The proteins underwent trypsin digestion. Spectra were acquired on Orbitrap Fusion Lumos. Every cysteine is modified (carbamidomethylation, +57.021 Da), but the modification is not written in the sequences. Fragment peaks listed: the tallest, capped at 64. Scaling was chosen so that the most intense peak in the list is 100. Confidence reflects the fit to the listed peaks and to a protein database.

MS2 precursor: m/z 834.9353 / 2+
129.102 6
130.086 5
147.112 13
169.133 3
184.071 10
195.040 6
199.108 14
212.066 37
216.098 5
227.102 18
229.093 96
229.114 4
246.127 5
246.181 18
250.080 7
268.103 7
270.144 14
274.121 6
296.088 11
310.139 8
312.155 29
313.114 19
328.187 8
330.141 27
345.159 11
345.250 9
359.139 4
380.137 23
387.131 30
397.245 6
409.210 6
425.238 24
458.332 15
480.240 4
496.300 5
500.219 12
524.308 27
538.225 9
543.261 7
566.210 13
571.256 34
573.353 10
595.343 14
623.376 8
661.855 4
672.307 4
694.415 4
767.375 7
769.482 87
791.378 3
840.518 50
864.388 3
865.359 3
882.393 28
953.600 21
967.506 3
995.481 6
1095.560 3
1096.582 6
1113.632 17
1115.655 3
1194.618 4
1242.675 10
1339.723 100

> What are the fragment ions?
147.112 [y1 +K], 246.181 [y2 +V], 345.250 [y3 +V], 458.332 [y4 +L], 769.482 [y7 +PVD], 840.518 [y8 +A], 953.600 [y9 +L], 1113.632 [y10 +C], 1242.675 [y11 +E], 1339.723 [y12 +P], 229.093 [b2 +NN], 330.141 [b3 +T], 129.102 [y1-H2O], 130.086 [y1-NH3], 661.855 [y12-NH3++], 212.066 [b2-NH3], 313.114 [b3-NH3], 538.225 [b5-H2O], 199.108 [internal TP], 216.098 [internal NT], 227.102 [internal PE], 246.127 [internal CL-CO], 274.121 [internal CL], 312.155 [internal PVD], 328.187 [internal VDL], 345.159 [internal CLA], 387.131 [internal PEC], 425.238 [internal PVDL], 500.219 [internal PECL], 524.308 [internal PVDLV], 571.256 [internal PECLA], 623.376 [internal PVDLVV]

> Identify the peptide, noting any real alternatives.
  NNTPECLAPVDLVVK (confidence 99%)